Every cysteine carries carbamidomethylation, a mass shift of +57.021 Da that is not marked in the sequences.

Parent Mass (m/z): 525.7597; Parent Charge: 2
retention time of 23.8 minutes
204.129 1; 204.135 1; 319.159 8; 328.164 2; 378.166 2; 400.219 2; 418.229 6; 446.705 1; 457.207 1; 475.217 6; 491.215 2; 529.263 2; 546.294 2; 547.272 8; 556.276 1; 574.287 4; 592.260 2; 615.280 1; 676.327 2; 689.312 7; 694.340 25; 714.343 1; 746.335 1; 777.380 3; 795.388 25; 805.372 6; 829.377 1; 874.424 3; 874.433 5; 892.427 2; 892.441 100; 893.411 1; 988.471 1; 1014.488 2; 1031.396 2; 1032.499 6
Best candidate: GTPTFEVN(+0.98)GK [0.99]
Share of listed intensity explained: 86%; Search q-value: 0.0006; Protein match: Thiol:disulfide interchange protein dsbA (CCNA_00379, A0A0H3C562); Species: Caulobacter vibrioides; Precursor neutral mass: 1049.505 Da; Order not fixed by the main ion series: G1-T2, G9-K10
Fragment ions: 204.135 [y_2], 319.159 [y_3], 378.166 [internal TFE], 400.219 [y_4-18], 418.229 [y_4], 475.217 [internal PTFE], 491.215 [internal FEVN(+0.98)], 529.263 [y_5-18], 547.272 [y_5], 574.287 [internal PTFEV], 615.280 [b_6-18], 676.327 [y_6-18], 689.312 [internal PTFEVN(+0.98)], 694.340 [y_6], 714.343 [b_7-18], 777.380 [y_7-18], 795.388 [y_7], 829.377 [b_8-18], 874.433 [y_8-18], 892.441 [y_8]

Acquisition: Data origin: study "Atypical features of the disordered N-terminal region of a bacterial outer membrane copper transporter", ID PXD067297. Sample organism: Caulobacter vibrioides NA1000. Recorded for this sample: strain: NA1000; medium: PYE. Digestion enzyme: trypsin. Analysis was carried out on timsTOF Pro.